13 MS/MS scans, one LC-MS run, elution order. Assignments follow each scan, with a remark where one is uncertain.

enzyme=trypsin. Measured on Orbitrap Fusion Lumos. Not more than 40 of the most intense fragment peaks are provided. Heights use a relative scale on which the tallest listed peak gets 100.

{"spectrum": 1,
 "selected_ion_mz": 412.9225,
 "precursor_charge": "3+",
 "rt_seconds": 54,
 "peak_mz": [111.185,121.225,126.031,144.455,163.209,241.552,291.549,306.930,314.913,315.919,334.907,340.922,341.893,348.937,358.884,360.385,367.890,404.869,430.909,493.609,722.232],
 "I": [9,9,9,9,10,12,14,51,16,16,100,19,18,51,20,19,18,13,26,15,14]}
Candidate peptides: unknown

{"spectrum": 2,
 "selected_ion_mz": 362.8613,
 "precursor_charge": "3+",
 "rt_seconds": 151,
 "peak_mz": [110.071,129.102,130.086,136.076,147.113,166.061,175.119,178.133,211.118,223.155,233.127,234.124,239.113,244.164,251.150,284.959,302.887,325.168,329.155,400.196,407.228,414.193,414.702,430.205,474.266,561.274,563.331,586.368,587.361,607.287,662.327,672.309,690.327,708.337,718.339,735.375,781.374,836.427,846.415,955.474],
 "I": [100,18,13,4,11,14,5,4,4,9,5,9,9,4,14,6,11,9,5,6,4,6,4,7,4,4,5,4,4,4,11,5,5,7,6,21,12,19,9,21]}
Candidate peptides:
- IHTGDRPYK (prob. 0.90)
PTMs: none
Cleavages seen: 6 of 8
Order not fixed by the main ion series: G4-D5, P7-Y8
Peak labels:
immonium H: 110.071
y1-H2O: 129.102
y1-NH3: 130.086
immonium Y: 136.076
y1: 147.113
internal HT-CO: 211.118
a2: 223.155
internal HT: 239.113
b2: 251.150
y8+++: 325.168
internal GDR: 329.155
y3: 407.228
internal TGDR: 430.205
y4: 563.331
y6: 735.375
y7: 836.427
y8-H2O: 955.474

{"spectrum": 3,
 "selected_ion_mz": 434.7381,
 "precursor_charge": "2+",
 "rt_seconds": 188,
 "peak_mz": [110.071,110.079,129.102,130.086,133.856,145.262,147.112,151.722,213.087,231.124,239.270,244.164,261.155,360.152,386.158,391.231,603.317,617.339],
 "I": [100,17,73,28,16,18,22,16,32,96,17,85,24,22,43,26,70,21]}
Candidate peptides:
- KHPDFPK (prob. 0.85)
PTMs: none
Cleavages seen: 4 of 6
Order not fixed by the main ion series: K1-H2, P3-D4
Peak labels:
immonium H: 110.071
y1-H2O: 129.102
y1-NH3: 130.086
y1: 147.112
internal PD: 213.087
y2: 244.164
y3: 391.231
y5: 603.317

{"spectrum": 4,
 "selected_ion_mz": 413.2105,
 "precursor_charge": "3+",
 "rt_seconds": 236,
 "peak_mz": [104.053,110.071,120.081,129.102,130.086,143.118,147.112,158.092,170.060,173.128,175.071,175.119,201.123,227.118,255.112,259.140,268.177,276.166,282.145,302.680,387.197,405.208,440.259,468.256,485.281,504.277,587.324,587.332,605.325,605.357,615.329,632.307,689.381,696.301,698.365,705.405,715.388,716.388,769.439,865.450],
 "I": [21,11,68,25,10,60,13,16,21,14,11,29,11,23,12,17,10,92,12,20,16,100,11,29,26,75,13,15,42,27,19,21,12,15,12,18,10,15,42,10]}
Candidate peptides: no reliable match

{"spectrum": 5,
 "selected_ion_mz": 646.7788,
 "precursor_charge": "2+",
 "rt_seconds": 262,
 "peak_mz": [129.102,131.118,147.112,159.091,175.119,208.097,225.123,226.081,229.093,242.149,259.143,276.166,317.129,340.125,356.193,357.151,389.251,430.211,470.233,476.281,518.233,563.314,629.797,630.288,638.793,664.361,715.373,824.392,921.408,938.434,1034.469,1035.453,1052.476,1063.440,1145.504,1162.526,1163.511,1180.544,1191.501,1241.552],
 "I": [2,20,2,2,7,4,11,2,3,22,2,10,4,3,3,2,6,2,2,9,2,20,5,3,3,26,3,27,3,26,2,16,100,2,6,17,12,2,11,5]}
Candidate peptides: unidentified

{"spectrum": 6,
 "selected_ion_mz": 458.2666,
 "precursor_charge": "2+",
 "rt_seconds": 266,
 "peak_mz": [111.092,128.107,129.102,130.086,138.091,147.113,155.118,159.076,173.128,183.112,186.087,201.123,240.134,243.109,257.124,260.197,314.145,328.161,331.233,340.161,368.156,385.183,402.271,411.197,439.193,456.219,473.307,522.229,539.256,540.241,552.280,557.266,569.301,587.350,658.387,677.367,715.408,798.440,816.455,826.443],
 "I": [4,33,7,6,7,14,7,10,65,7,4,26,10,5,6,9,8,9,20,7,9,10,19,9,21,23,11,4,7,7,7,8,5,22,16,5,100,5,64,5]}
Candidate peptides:
- VTGGQVNIK (prob. 0.95)
PTMs: none
Cleavages seen: 6 of 8
Order not fixed by the main ion series: G4-Q5, V6-N7
Peak labels:
y1-H2O: 129.102
y1-NH3: 130.086
y1: 147.113
internal TG: 159.076
a2: 173.128
b2-H2O: 183.112
internal GQ: 186.087
b2: 201.123
b3-H2O: 240.134
internal GGQ: 243.109
y2: 260.197
y4: 473.307
y6: 658.387
y7: 715.408
y8-H2O: 798.440
y8: 816.455

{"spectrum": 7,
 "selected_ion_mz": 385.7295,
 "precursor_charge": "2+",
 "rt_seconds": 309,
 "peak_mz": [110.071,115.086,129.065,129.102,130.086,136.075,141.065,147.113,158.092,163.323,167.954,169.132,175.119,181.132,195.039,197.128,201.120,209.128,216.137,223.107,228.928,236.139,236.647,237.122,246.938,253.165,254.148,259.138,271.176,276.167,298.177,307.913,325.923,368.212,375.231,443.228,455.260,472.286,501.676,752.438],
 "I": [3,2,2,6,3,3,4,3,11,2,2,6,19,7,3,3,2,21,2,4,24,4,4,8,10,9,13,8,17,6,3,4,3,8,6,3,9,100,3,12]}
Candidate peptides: not identified

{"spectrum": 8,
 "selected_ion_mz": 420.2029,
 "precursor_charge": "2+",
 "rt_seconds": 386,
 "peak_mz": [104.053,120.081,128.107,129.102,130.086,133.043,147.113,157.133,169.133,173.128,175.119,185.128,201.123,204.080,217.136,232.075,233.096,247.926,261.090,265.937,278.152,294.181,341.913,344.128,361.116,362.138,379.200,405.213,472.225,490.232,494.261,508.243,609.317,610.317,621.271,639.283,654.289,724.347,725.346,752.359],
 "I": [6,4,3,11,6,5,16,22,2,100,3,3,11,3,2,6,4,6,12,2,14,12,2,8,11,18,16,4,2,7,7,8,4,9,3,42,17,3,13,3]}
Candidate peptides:
- SLMETMK (prob. 0.98)
PTMs: none
Cleavages seen: 6 of 6
Order not fixed by the main ion series: none
Peak labels:
immonium M: 104.053
y1-H2O: 129.102
y1-NH3: 130.086
y1: 147.113
a2: 173.128
b2: 201.123
internal TM: 233.096
internal ME: 261.090
y2: 278.152
internal MET-H2O: 344.128
internal MET: 362.138
y3: 379.200
y4-H2O: 490.232
y4: 508.243
y5-H2O: 621.271
y5: 639.283
y6: 752.359

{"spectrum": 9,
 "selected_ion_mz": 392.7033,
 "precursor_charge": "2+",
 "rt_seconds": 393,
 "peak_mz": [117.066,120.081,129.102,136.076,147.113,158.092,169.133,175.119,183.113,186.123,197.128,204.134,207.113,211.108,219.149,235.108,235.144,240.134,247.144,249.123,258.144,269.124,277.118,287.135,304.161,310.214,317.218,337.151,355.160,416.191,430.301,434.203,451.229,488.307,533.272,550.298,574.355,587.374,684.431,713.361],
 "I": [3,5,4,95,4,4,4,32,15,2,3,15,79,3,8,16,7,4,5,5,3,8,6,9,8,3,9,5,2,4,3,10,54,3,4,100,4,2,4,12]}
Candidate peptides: no peptide assigned

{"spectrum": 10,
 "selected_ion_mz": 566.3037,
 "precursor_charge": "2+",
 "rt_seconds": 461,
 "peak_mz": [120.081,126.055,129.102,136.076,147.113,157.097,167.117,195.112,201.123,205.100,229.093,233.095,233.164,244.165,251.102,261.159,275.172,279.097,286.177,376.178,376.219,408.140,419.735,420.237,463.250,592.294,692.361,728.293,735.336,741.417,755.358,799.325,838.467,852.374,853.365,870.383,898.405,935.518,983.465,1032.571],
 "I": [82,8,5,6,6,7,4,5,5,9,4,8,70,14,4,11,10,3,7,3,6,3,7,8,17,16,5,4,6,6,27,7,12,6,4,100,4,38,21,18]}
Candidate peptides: no peptide assigned

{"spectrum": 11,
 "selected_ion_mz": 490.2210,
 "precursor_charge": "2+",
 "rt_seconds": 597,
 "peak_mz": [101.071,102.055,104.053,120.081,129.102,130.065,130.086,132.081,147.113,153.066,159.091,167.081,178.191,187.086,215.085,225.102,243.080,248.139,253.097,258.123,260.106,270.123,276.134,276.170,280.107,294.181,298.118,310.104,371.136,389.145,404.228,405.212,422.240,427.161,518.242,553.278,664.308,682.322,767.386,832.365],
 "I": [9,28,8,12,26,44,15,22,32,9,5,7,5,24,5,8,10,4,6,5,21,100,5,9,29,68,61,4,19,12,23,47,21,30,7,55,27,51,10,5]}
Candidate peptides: no confident match

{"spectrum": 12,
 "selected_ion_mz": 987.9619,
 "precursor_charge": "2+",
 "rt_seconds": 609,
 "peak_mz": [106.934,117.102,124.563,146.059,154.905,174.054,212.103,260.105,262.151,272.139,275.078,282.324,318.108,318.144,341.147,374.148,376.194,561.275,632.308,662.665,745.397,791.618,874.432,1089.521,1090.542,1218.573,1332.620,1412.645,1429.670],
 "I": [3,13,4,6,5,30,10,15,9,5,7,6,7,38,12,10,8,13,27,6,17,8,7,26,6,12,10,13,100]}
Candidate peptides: unassigned

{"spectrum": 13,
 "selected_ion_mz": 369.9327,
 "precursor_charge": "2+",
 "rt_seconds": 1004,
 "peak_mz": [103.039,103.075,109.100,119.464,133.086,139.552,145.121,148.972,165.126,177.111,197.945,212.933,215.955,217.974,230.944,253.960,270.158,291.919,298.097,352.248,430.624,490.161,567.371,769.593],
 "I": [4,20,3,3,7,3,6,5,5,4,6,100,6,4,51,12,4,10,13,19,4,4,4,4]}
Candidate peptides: none found